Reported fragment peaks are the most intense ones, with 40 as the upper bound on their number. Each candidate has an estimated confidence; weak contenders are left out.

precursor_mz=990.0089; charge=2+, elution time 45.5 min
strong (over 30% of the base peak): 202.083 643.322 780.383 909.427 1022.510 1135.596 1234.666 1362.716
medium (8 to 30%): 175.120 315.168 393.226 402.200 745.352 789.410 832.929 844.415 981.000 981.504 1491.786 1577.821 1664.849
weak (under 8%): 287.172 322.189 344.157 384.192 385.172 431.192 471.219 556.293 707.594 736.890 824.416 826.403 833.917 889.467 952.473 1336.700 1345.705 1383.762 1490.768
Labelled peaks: y1 +R (175.120), y2 +F (322.189), y3 +A (393.226), y4 +Y (556.293), y5 +S (643.322), y6 +H (780.383), y7 +E (909.427), y8 +L (1022.510), y9 +L (1135.596), y10 +V (1234.666), y11 +Q (1362.716), y12 +Q (1490.768), y13 +S (1577.821), y13(2+) (789.410), y14 +S (1664.849), y14(2+) (832.929), y15(2+) +I (889.467), b2 +SN (202.083), b3 +I (315.168), b4 +S (402.200), b7 +SQQ (745.352), b8 +V (844.415), b12 (1336.700), y11-NH3 (1345.705), y12-H2O(2+) (736.890), y14-NH3(2+) (824.416), b4-H2O (384.192), b4-NH3 (385.172), b5-H2O (471.219), b8-H2O (826.403), a3 (287.172), p-H2O(2+) (981.000), p-NH3(2+) (981.504), int SQQ (344.157), int SSQQ (431.192)
Best match: SNISSQQVLLEHSYAFR
Probability correct: 0.99
Next best: none
Precursor error: +6.3 ppm | Protein: THAP domain-containing protein 2 (THAP2, Q9H0W7) | Residues: 113-129 | Observed mass: 1978.003 Da | Residues whose order the peaks leave open: S1-N2

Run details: Material from Homo sapiens was analysed. Protein cleavage by trypsin. The method of fragmentation was HCD.